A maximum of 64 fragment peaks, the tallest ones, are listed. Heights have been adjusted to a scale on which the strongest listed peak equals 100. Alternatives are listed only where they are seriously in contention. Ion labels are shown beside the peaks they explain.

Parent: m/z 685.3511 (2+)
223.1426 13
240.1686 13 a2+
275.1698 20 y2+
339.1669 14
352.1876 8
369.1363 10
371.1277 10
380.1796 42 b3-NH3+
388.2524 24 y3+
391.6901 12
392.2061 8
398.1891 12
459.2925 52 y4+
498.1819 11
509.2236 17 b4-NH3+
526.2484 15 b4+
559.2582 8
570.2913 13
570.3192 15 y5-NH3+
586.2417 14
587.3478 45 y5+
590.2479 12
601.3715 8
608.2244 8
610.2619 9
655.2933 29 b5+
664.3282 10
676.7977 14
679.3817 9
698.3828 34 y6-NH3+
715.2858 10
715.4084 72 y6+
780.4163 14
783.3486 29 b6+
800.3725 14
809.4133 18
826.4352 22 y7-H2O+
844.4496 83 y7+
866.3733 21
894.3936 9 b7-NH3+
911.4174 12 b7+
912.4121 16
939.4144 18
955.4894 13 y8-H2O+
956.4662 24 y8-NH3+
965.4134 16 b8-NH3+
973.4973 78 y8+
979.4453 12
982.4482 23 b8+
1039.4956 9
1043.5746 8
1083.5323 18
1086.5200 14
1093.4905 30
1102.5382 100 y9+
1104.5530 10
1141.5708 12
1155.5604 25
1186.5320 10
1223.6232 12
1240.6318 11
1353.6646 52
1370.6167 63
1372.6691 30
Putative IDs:
#1 [+26.0157]-QLEEEQQALQK (confidence 0.85)
#2 other (confidence 0.15)
Calculated mass: 1368.6885 Da; Backbone bonds with an ion: 8 of 10; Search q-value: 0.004; Observed mass: 1368.688 Da; Residues whose order the peaks leave open: Q1-L2, Q10-K11

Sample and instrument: Organism: Mus musculus. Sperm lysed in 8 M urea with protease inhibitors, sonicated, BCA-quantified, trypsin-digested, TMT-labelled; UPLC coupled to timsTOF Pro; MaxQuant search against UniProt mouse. Recorded for this sample: material: sperm from caudal epididymis; time: 8 weeks old; multiplexed genotypes: Tmem232 knockout and wild type. Enzyme used for proteolysis: trypsin. Instrument for these spectra: timsTOF Pro. These are deconvoluted peaks, so an ion of higher charge, the precursor included, can appear at its 1+ m/z.